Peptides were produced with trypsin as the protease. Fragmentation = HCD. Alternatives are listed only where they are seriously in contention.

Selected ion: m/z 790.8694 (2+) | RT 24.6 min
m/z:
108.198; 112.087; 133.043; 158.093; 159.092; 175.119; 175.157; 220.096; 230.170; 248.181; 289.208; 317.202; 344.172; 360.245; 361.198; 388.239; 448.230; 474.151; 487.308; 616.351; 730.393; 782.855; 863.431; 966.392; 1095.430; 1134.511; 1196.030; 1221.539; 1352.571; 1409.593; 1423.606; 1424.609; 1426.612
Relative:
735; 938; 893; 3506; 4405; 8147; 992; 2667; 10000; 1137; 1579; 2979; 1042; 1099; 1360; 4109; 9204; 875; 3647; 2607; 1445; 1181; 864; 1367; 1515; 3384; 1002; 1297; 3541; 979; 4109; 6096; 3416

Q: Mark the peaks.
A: 112.087 R-NH3 immonium, 133.043 C(cam) immonium, 158.093 y1-NH3, 159.092 W immonium, 175.119 y1, 230.170 tag ion, 289.208 a1, 317.202 b1, 344.172 y2-NH3, 360.245 a2, 361.198 y2, 388.239 b2, 448.230 y3, 487.308 b3, 616.351 b4, 730.393 b5

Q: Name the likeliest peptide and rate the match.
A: [TMT6plex]-SAVENC[Carbamidomethyl]QDSWR, confident

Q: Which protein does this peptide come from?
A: 6-phosphogluconate dehydrogenase, decarboxylating (PGD, P52209), residues 397 to 407.

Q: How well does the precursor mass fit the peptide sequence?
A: The expected m/z is 790.8699, making the error -0.6 ppm.